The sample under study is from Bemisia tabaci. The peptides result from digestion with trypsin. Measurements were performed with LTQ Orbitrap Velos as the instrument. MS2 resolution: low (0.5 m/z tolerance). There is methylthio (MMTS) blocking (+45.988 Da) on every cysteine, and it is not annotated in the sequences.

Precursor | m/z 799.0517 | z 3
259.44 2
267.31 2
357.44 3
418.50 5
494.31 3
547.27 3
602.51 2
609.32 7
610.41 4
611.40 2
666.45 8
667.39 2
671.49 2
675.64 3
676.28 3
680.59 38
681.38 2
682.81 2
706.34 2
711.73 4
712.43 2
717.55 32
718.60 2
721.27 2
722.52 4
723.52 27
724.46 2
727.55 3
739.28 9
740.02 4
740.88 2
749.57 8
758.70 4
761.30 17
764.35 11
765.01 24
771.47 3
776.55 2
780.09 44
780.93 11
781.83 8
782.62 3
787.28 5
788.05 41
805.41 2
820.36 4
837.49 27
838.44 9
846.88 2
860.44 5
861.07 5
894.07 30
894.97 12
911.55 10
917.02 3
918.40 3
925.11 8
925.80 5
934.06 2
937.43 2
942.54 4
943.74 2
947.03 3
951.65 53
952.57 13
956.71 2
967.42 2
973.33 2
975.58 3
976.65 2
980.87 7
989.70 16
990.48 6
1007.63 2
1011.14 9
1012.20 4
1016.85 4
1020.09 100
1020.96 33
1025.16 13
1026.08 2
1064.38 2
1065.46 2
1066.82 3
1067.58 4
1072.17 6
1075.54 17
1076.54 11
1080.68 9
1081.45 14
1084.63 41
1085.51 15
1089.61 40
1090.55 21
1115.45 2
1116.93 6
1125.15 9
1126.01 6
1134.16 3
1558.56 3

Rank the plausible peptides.
NLEHDLDNIREQIEEEAEAK 0.99

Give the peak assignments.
{"b4": 494.31, "y5": 547.27, "b5": 609.32, "y11²⁺ or b11-H2O²⁺": 666.45, "y6": 676.28, "y17³⁺": 680.59, "y18-H2O³⁺": 717.55, "b6": 722.52, "b12²⁺": 739.28, "y19³⁺": 761.30, "y13²⁺": 780.09, "y7": 805.41, "b7-NH3": 820.36, "y14²⁺ or b7": 837.49, "b14²⁺": 860.44, "y15²⁺": 894.07, "y8": 918.40, "b15²⁺": 925.11, "y16²⁺": 951.65, "b16²⁺": 989.70, "y17-H2O²⁺": 1011.14, "y17²⁺": 1020.09, "b17²⁺": 1025.16, "b9": 1064.38, "b9 iso1": 1065.46, "y18-H2O²⁺": 1075.54, "b18-H2O²⁺": 1080.68, "y18²⁺": 1084.63, "b18²⁺": 1089.61, "b19²⁺": 1125.15}

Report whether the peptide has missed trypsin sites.
1 skipped, after R10.

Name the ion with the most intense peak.
Peak at m/z 1020.09, assigned y17²⁺: the last 17 residues (HDLDNIREQIEEEAEAK), charge 2+.

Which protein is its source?
Myosin heavy chain, muscle (BEMITA_LOCUS1370, A0A9P0A0Z4), residues 1337 to 1356.